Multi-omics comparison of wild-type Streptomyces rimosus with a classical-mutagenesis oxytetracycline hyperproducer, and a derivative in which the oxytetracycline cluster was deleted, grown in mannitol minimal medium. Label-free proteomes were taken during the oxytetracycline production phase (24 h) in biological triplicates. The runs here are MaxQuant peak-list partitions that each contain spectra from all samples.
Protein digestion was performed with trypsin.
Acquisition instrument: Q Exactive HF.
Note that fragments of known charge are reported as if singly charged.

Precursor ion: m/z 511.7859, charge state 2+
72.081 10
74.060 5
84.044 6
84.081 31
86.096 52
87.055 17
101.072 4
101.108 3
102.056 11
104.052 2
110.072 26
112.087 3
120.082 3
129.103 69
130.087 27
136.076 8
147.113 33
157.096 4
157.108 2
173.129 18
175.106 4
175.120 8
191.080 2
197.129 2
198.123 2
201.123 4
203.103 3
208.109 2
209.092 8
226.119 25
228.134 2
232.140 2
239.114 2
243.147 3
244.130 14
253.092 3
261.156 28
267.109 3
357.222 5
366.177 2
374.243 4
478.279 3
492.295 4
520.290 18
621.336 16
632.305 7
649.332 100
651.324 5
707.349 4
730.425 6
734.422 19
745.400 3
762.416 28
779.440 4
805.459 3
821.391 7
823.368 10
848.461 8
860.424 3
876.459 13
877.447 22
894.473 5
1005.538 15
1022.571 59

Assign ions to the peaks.
84.04 = Imm-E-H2O; 84.08 = Imm-K-NH3; 86.10 = Imm-L/I; 87.06 = Imm-N; 101.11 = Imm-K; 102.06 = Imm-E; 112.09 = Imm-R-NH3; 129.10 = y1-H2O; 130.09 = y1-NH3; 136.08 = Imm-Y; 147.11 = y1; 173.13 = internal-LS-CO; 201.12 = internal-LS; 228.13 = internal-IN; 243.15 = y2-H2O; 244.13 = y2-NH3; 261.16 = y2; 357.22 = b3; 374.24 = y3; 492.30 = a4; 520.29 = b4; 621.34 = a5; 632.31 = b5-NH3; 649.33 = b5; 734.42 = a6; 762.42 = b6; 848.46 = y7-H2O; 876.46 = b7; 1022.57 = prec

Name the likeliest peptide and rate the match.
RLSYEINK
Estimated confidence: 99%

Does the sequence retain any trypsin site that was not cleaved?
Cleavage was missed after R1, for a total of 1.

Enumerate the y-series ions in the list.
y1, y2 and y3.